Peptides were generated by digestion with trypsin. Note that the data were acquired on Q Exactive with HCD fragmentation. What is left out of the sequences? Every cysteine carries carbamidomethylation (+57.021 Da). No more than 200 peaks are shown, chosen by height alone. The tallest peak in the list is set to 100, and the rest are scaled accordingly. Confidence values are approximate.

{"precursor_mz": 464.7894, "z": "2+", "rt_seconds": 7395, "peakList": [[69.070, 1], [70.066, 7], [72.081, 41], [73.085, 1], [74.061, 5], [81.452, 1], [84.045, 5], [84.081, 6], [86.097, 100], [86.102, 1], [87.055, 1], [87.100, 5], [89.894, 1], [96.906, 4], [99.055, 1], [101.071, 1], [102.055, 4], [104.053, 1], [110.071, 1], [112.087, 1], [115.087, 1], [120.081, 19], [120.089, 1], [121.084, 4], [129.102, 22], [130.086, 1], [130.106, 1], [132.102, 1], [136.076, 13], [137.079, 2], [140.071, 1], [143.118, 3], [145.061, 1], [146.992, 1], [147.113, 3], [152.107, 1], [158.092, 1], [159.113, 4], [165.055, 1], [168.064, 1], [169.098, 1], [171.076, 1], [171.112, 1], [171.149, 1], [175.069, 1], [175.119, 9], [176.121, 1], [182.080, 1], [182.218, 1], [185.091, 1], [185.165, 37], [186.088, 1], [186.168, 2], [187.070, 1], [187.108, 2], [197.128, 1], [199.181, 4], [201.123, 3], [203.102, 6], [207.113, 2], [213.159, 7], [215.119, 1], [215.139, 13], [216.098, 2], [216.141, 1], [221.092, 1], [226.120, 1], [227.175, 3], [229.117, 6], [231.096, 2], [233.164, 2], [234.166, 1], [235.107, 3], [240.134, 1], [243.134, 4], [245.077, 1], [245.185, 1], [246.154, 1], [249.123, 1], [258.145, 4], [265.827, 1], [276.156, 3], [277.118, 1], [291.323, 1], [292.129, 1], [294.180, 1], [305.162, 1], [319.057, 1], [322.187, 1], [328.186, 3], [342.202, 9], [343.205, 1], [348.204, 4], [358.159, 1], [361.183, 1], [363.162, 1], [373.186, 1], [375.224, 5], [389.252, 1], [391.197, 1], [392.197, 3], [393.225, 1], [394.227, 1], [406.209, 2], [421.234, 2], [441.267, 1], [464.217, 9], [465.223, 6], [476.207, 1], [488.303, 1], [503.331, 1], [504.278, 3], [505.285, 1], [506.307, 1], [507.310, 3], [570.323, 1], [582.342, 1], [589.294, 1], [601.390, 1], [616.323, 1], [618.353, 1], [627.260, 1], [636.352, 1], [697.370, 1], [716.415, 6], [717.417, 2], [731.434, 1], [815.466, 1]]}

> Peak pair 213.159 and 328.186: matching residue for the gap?
The match is aspartate (D): gap 115.027, residue mass 115.027.

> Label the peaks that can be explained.
| m/z | ion |
|---|---|
| 147.113 | y(1) +K |
| 276.156 | y(2) +E |
| 375.224 | y(3) +V |
| 488.303 | y(4) +L |
| 601.390 | y(5) +L |
| 716.415 | y(6) +D |
| 213.159 | b(2) +LV |
| 328.186 | b(3) +D |
| 441.267 | b(4) +L |
| 129.102 | y(1)-H2O |
| 130.086 | y(1)-NH3 |
| 258.145 | y(2)-H2O |
| 185.165 | a(2) |
| 199.181 | internal LL-CO |
| 201.123 | internal DL-CO |
| 227.175 | internal LL |
| 229.117 | internal DL |
| 342.202 | internal DLL |
| 72.081 | imm V |
| 84.045 | imm E-H2O |
| 84.081 | imm K-NH3 |
| 86.097 | imm L/I |
| 102.055 | imm E |
| 73.085 | imm V M+1 |
| 87.100 | imm L/I M+1 |
| 130.106 | y(1)-H2O M+1 |
| 186.168 | a(2) M+1 |
| 343.205 | internal DLL M+1 |
| 717.417 | y(6) M+1 |

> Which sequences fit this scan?
LVDLLVEK, 99%

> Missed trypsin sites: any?
Missed cleavages: none.

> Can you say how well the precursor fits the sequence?
The mass error is +0.2 ppm, as the calculated m/z is 464.7893.